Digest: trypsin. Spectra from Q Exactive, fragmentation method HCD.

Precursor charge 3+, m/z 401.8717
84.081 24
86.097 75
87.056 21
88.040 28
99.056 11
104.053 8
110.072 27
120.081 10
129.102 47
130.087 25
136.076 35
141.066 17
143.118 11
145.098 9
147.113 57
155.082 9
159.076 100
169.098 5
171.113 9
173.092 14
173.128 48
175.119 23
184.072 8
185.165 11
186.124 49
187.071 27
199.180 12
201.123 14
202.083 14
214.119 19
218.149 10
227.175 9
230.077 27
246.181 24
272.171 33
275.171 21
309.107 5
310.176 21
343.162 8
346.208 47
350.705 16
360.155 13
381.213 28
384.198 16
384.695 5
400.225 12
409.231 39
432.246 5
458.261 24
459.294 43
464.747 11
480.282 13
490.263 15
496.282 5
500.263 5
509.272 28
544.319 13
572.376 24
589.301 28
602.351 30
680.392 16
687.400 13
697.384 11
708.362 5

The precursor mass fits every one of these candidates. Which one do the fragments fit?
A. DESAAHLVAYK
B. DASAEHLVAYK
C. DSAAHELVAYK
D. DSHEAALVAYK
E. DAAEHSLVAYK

E. Matching b and y ions: 4 for A, 6 for B, 4 for C, 4 for D and 8 for E.

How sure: confident
Annotated peaks: 159.076 is a2, 86.097 is immonium L/I, 147.113 is y1, 129.102 is y1-H2O, 409.231 is y7++, 136.076 is immonium Y, 88.040 is a1, 509.272 is y9++, 381.213 is y3, 187.071 is b2, 110.072 is immonium H, 130.087 is y1-NH3, 84.081 is immonium K-NH3, 310.176 is y2, 680.392 is y6, 480.282 is y4, 400.225 is y7-H2O++, 464.747 is y8-H2O++, 500.263 is y9-H2O++